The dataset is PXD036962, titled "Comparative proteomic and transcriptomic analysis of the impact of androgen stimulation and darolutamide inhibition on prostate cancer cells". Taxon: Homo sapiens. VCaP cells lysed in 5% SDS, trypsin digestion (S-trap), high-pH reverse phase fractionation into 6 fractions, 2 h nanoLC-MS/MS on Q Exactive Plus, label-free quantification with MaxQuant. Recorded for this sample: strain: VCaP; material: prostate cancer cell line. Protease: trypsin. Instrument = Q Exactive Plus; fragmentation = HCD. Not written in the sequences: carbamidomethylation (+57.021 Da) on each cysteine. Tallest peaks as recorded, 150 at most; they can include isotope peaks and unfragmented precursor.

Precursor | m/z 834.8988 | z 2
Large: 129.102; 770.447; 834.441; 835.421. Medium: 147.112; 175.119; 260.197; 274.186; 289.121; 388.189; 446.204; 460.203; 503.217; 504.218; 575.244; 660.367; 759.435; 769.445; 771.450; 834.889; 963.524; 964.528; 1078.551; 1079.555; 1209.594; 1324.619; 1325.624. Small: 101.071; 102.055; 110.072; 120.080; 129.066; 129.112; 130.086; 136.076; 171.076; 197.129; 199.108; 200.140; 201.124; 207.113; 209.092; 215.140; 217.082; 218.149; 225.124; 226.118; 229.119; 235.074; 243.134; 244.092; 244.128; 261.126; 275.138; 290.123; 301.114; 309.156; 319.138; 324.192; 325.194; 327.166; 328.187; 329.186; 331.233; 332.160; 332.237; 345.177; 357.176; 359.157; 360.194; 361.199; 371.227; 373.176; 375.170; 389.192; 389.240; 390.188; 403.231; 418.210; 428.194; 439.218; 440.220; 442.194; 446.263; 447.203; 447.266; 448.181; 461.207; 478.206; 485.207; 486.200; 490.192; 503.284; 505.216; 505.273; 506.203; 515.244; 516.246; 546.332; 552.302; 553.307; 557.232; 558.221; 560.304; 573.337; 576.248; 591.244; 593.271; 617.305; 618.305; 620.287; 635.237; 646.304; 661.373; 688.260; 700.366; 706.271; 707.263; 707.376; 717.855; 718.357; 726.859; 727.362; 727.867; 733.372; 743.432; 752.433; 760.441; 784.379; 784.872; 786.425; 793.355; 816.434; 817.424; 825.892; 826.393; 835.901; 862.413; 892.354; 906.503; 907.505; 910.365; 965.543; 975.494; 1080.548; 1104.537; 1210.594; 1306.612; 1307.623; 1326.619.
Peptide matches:
1) TDKDMDGFVSGLEVR - 99%
Elemental formula: C70H113N19O26S; Matched intensity: 31%; Cleavages seen: 13 of 14; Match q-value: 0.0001; Species: Homo sapiens; Precursor neutral mass: 1667.783 Da; Order not fixed by the main ion series: G11-L12
Assignments:
963.524 → y9
1078.551 → y10
1324.619 → y12
660.367 → y6
759.435 → y7
1209.594 → y11
964.528 → y9 iso1
460.203 → b4
274.186 → y2
175.119 → y1
1325.624 → y12 iso1
1079.555 → y10 iso1
706.271 → b6
1210.594 → y11 iso1
726.859 → y13^2+
120.080 → immonium F
226.118 → internal VSG-H2O
573.337 → y5
727.362 → y13^2+ iso1
906.503 → y8
442.194 → b4-H2O
591.244 → b5
661.373 → y6 iso1
760.441 → y7 iso1
244.128 → internal VSG
345.177 → b3
327.166 → b3-H2O
403.231 → y3
461.207 → b4 iso1
825.892 → p-H2O^2+
1326.619 → y12 iso2
826.393 → p-H2O^2+ iso1
910.365 → b8
727.867 → y13^2+ iso2
102.055 → immonium E
359.157 → internal DKD
217.082 → b2
688.260 → b6-H2O
717.855 → y13-H2O^2+
907.505 → y8 iso1
784.379 → y14^2+
375.170 → internal KDM
892.354 → b8-H2O
1306.612 → y12-H2O
129.112 → immonium R
1307.623 → y12-H2O iso1
718.357 → y13-H2O^2+ iso1